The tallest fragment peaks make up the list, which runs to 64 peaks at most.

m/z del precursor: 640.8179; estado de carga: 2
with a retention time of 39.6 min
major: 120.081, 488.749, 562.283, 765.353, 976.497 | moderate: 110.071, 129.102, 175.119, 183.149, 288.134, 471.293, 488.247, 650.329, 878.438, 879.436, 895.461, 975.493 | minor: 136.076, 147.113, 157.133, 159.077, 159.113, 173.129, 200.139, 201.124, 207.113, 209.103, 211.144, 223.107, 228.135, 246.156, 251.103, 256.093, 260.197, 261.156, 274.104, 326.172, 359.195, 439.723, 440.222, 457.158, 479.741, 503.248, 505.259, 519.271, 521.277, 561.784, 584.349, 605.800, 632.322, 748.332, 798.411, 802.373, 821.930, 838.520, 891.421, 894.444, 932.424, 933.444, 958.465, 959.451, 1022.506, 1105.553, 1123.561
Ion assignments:
120.081	F immonium
159.077	b2
175.119	y1
288.134	b3-H2O
326.172	PLD internal
439.723	y6^2
479.741	y7-NH3^2
488.247	y7^2
521.277	y3
561.784	y8^2
632.322	y4-H2O
650.329	y4
748.332	y5-NH3
765.353	y5
878.438	y6
958.465	y7-NH3
975.493	y7
Match: ASFPLDEW[+31.9898]KR
Est. probability: 90%
PTMs: dioxidation on W8
Elemental formula: C58H85N15O18
Calculated mass: 1279.6197 Da
Precursor error: +1.2 ppm
Intensity explained: 39%
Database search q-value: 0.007
From protein: Uncharacterized protein (SMACR_02671, A0A8S9A356)
Organism: Sordaria macrospora

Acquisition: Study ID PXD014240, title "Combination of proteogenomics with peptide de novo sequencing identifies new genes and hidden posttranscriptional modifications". The analysed material came from Sordaria macrospora. Experimental condition: strain: R19027 (wild type); genotype: wild type; genome: PRJNA391581; material: mycelium; time: 7 days; medium: BMM liquid medium; method: trypsin digestion, pH 8. enzyme=trypsin.